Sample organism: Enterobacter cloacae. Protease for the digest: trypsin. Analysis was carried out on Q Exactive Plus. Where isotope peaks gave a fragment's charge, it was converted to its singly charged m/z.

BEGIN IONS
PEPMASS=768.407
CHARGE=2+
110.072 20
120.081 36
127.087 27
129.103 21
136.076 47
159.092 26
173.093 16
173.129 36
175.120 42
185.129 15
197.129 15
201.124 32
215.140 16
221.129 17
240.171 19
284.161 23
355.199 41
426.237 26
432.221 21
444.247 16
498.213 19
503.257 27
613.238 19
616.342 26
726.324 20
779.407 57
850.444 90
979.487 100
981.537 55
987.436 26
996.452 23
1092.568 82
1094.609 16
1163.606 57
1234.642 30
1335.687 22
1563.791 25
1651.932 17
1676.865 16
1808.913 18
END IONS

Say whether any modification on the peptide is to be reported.
No.

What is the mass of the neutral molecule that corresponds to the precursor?
First m/z − 1.00728, then × 2: 1534.799 Da.

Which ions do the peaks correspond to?
136.076 = immonium Y; 173.093 = TA internal; 173.129 = a2+; 175.120 = y1+; 185.129 = AL internal; 197.129 = LT-H2O internal; 201.124 = b2+; 215.140 = LT internal; 284.161 = b3-H2O+; 355.199 = b4-H2O+; 426.237 = b5-H2O+; 432.221 = y4+; 444.247 = b5+; 503.257 = y5+; 616.342 = y6+; 779.407 = y7+; 850.444 = y8+; 979.487 = y9+; 1092.568 = y10+; 1163.606 = y11+; 1234.642 = y12+; 1335.687 = y13+

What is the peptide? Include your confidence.
SLTAALEAYLAAGER
Estimated confidence: secure, 99%

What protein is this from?
Molybdenum cofactor guanylyltransferase (mobA, A0A7H8UBH5), residues 141 to 155.

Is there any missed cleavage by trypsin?
None.